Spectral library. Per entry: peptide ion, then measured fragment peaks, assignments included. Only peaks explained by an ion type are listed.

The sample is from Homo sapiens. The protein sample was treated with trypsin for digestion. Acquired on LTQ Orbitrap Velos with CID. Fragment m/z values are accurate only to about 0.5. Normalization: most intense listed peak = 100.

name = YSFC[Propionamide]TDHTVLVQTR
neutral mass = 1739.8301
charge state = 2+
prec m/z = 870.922
m/z,relative abundance,assignment
276.14,3,y2+
380.14,6,b3-H2O+
386.19,4,y3-H2O+
404.21,25,y3+
405.17,4,y3+ M+1
503.30,25,y4+
504.31,4,y4+ M+1
544.36,3,a4+
572.34,4,b4+
616.40,61,y5+
617.42,13,y5+ M+1
663.56,19,y11-H2O++
672.51,31,y11++
715.51,22,y6+
716.47,7,y6+ M+1
737.13,29,y12-H2O++
746.10,45,y12++
770.48,3,b6-H2O+
780.57,12,y13-H2O++
788.34,11,b6+
789.58,18,y13++
816.57,54,y7+
862.08,100,precursor-H2O++
907.40,10,b7-H2O+
925.43,24,b7+
926.43,8,b7+ M+1
935.67,7,y8-H2O+
953.64,41,y8+
954.65,17,y8+ M+1
1008.48,5,b8-H2O+
1026.56,9,b8+
1027.55,4,b8+ M+1
1050.70,9,y9-H2O+
1068.66,69,y9+
1069.65,28,y9+ M+1
1107.53,16,b9-H2O+
1108.53,8,b9-H2O+ M+1
1125.53,26,b9+
1126.55,12,b9+ M+1
1151.67,9,y10-H2O+
1152.77,5,y10-H2O+ M+1
1169.72,49,y10+
1170.74,19,y10+ M+1
1220.69,9,b10-H2O+
1221.70,5,b10-H2O+ M+1
1238.60,19,b10+
1239.63,8,b10+ M+1
1319.66,10,b11-H2O+
1320.78,6,b11-H2O+ M+1
1337.69,30,b11+
1338.73,14,b11+ M+1
1343.77,10,y11+
1344.84,5,y11+ M+1
1465.78,6,b12+
1466.85,3,b12+ M+1
1566.93,4,b13+
END
Match confidence: 90%